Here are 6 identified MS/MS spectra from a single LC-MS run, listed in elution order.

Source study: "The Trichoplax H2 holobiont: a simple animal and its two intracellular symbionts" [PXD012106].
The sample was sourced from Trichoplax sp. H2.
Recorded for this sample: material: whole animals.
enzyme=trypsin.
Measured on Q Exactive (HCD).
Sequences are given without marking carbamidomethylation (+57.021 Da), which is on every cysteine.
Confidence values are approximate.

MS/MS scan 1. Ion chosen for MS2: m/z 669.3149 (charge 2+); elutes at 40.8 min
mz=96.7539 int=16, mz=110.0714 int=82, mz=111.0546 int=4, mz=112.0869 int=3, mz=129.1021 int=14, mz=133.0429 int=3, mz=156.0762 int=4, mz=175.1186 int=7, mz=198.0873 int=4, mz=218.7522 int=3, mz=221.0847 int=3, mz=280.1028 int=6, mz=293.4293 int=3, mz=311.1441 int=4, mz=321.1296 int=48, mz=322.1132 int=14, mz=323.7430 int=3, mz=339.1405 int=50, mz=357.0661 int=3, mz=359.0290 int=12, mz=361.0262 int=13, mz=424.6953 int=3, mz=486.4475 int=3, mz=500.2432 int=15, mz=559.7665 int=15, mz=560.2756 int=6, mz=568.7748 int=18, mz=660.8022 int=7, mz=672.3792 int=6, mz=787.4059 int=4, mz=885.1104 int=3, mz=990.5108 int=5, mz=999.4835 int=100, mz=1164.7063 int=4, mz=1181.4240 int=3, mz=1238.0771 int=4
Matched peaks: 175.1186 is y1, 672.3792 is y6, 787.4059 is y7, 999.4835 is y9, 500.2432 is y9 2+, 568.7748 is y10 2+, 339.1405 is b3, 559.7665 is y10-H2O 2+, 321.1296 is b3-H2O, 322.1132 is b3-NH3, 311.1441 is a3, 660.8022 is p-NH3 2+, 110.0714 is imm(H), 112.0869 is imm(R-NH3)
Best hit: SNHPDDLQAANR
Reliability: very likely, 90%
Theoretical neutral mass: 1336.6120 Da | Error: +2.4 ppm | Bonds covered: 5 of 11

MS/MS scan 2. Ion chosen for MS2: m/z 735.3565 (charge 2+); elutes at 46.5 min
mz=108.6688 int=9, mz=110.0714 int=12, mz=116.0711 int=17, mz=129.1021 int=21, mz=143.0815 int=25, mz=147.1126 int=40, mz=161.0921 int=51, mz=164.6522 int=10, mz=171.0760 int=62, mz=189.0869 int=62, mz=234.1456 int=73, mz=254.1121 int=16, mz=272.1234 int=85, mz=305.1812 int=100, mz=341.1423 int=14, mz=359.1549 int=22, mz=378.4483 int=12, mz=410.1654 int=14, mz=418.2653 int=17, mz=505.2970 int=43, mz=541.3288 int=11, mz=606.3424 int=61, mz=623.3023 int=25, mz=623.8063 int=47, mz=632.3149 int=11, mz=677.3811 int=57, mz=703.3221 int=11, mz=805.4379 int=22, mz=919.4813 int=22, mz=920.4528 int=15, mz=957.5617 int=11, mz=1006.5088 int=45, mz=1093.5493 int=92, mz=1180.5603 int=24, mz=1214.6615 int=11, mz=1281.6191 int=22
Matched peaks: 147.1126 is y1, 234.1456 is y2, 305.1812 is y3, 418.2653 is y4, 505.2970 is y5, 606.3424 is y6, 677.3811 is y7, 805.4379 is y8, 919.4813 is y9, 1006.5088 is y10, 1093.5493 is y11, 1281.6191 is y13, 189.0869 is b2, 129.1021 is y1-H2O, 632.3149 is y13-H2O 2+, 171.0760 is b2-H2O, 272.1234 is b3-H2O, 359.1549 is b4-H2O, 161.0921 is a2
Best hit: STTSSSNQATSIASK
Reliability: near certain, 99%
Theoretical neutral mass: 1468.7005 Da | Error: -1.4 ppm | Bonds covered: 12 of 14

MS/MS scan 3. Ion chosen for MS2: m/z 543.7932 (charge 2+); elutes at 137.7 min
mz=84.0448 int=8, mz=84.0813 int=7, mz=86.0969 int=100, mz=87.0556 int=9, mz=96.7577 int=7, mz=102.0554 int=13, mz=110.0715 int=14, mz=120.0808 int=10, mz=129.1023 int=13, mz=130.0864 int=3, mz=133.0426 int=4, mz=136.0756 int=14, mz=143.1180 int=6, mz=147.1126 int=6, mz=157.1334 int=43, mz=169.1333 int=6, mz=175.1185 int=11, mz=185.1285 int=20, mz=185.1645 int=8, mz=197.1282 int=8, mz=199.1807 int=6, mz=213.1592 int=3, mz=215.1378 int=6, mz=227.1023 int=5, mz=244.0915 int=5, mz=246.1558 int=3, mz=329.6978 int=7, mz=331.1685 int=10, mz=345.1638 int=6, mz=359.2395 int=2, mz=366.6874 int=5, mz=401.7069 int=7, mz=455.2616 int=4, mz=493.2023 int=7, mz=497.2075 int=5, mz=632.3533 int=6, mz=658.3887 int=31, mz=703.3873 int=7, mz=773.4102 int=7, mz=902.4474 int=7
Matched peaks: 175.1185 is y1, 658.3887 is y6, 329.6978 is y6 2+, 773.4102 is y7, 902.4474 is y8, 185.1285 is b2, 157.1334 is a2, 185.1645 is internal IV-CO, 213.1592 is internal IV, 84.0448 is imm(E-H2O), 86.0969 is imm(L/I), 102.0554 is imm(E)
Best hit: ALEDPSSIVR
Reliability: very likely, 90%
Theoretical neutral mass: 1085.5717 Da | Error: +0.1 ppm | Bonds covered: 4 of 9
Likely also present: HGSTNINEAACLLAR, charge 3, m/z 542.94; its peaks: 246.1558 is y2, 359.2395 is y3, 497.2075 is b5, 632.3533 is y5, 703.3873 is y6

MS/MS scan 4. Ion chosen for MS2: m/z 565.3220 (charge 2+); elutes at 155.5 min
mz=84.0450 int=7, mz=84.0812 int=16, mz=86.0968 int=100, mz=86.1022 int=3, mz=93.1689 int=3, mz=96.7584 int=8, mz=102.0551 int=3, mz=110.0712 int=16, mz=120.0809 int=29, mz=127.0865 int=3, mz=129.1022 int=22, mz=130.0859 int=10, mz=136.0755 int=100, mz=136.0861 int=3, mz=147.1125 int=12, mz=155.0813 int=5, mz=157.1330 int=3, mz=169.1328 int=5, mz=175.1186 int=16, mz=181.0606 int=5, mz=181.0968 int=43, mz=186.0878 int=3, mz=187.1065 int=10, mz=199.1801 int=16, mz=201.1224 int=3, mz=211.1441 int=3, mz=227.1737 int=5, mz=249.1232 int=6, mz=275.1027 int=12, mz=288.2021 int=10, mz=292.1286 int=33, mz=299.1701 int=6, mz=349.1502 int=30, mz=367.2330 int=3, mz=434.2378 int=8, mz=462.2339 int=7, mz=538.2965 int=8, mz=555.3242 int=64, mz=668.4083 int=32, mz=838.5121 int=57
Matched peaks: 175.1186 is y1, 555.3242 is y5, 668.4083 is y6, 838.5121 is y8, 292.1286 is b2, 349.1502 is b3, 462.2339 is b4, 538.2965 is y5-NH3, 275.1027 is b2-NH3, 434.2378 is a4, 186.0878 is internal QG, 187.1065 is internal VS, 199.1801 is internal II-CO, 211.1441 is internal IP, 227.1737 is internal II, 299.1701 is internal QGI, 84.0450 is imm(Q-NH3), 86.0968 is imm(L/I), 136.0755 is imm(Y)
Best hit: YQGIIPPVSR
Reliability: near certain, 99%
Theoretical neutral mass: 1128.6291 Da | Error: +0.3 ppm | Bonds covered: 5 of 9

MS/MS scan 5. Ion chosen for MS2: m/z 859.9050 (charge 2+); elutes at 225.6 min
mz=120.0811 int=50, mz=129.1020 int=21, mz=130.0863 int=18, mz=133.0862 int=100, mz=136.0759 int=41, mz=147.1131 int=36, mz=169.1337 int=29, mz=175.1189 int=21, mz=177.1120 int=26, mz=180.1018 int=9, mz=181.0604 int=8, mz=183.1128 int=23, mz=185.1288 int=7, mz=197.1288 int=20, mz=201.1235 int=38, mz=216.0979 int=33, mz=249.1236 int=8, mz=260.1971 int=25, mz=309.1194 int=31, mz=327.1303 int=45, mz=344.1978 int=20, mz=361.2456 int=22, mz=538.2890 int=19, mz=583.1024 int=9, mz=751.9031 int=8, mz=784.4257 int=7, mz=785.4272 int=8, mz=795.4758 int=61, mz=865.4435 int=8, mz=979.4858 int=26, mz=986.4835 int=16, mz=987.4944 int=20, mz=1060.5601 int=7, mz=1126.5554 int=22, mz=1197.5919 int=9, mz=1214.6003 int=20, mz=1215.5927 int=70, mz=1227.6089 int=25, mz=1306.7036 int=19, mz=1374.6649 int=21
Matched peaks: 147.1131 is y1, 260.1971 is y2, 361.2456 is y3, 865.4435 is y7, 979.4858 is y8, 1126.5554 is y9, 1227.6089 is y10, 1374.6649 is y11, 129.1020 is y1-H2O, 130.0863 is y1-NH3, 327.1303 is b3-H2O, 120.0811 is imm(F)
Best hit: ESQFTFNNENFTLK
Reliability: near certain, 99%
Theoretical neutral mass: 1717.7948 Da | Error: +0.4 ppm | Bonds covered: 8 of 13

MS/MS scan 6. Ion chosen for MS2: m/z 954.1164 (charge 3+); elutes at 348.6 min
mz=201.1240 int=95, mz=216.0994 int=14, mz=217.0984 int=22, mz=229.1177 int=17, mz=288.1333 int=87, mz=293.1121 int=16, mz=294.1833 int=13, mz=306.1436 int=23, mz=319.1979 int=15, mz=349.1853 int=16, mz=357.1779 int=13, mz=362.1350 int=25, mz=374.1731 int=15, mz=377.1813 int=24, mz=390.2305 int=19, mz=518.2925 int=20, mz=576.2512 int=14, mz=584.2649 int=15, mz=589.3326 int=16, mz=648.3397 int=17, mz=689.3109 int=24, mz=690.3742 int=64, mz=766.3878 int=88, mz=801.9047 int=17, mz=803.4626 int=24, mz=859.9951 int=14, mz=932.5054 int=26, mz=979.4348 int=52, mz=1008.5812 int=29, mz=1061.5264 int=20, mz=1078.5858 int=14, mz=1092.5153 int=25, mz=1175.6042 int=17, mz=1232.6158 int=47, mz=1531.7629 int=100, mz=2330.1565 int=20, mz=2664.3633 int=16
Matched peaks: 319.1979 is y3, 390.2305 is y4, 518.2925 is y5, 589.3326 is y6, 690.3742 is y7, 803.4626 is y8, 932.5054 is y9, 1175.6042 is y11, 1232.6158 is y12, 229.1177 is b2, 374.1731 is b3-H2O, 689.3109 is b6-H2O, 201.1240 is a2
Best hit: EVYESVYDTVDINTGNEEITAQATAK
Reliability: very likely, 90%
Theoretical neutral mass: 2859.3298 Da | Error: -0.8 ppm | Bonds covered: 10 of 25